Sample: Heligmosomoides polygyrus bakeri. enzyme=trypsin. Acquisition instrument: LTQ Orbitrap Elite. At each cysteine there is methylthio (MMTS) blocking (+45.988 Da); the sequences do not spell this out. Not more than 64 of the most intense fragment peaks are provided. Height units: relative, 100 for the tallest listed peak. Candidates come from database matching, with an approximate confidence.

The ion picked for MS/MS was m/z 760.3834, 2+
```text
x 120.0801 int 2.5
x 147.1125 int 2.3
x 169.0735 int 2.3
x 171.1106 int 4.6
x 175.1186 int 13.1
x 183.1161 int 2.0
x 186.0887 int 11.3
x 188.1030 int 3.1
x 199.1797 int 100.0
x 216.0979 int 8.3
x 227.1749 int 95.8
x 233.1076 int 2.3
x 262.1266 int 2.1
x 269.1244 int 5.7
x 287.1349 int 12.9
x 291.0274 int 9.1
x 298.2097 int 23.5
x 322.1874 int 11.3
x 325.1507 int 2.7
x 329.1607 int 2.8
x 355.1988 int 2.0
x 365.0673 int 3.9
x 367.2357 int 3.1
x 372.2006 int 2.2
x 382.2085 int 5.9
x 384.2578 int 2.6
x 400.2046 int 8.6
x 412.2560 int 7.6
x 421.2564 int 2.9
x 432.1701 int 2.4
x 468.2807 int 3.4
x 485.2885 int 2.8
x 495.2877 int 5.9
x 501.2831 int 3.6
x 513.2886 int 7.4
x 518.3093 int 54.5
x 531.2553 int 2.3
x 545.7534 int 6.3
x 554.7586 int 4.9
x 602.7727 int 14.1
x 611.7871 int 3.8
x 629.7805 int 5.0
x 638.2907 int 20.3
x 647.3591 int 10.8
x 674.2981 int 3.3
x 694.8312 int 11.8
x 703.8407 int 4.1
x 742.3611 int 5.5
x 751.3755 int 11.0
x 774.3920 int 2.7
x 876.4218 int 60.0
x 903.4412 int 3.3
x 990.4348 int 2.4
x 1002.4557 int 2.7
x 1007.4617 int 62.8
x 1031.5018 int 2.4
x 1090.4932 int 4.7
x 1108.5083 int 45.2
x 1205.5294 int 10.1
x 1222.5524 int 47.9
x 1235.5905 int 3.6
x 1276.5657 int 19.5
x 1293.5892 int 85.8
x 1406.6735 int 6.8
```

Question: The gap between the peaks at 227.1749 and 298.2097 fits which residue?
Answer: It works out to 71.0348, which fits alanine (A) (residue mass 71.0371).

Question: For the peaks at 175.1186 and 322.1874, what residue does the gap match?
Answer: The spacing comes out at 147.0688. That corresponds to phenylalanine (F), residue mass 147.0684.

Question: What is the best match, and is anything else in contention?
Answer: ILANTMDNEPVFR
Estimated confidence: very high

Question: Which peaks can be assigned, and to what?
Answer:
- 120.0801: immonium F
- 175.1186: y1+
- 186.0887: int. AN
- 188.1030: int. NT-CO
- 199.1797: a2+
- 216.0979: int. NT
- 227.1749: b2+
- 269.1244: int. ANT-H2O
- 287.1349: int. ANT
- 298.2097: b3+
- 322.1874: y2+
- 384.2578: a4+
- 412.2560: b4+
- 421.2564: y3+
- 495.2877: b5-H2O+
- 501.2831: y4-NH3+
- 518.3093: y4+
- 545.7534: y9-H2O++
- 554.7586: y9++
- 602.7727: y10-H2O++
- 638.2907: y11-H2O++
- 694.8312: y12-H2O++
- 703.8407: y12++
- 751.3755: p-H2O++
- 876.4218: y7+
- 990.4348: y8-NH3+
- 1002.4557: b9+
- 1007.4617: y8+
- 1090.4932: y9-H2O+
- 1108.5083: y9+
- 1205.5294: y10-NH3+
- 1222.5524: y10+
- 1276.5657: y11-NH3+
- 1293.5892: y11+
- 1406.6735: y12+

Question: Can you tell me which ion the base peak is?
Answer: The peak at m/z 199.1797 belongs to a2+, i.e. the first 2 residues (IL), charge 1+, minus CO.

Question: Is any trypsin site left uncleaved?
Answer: There are none.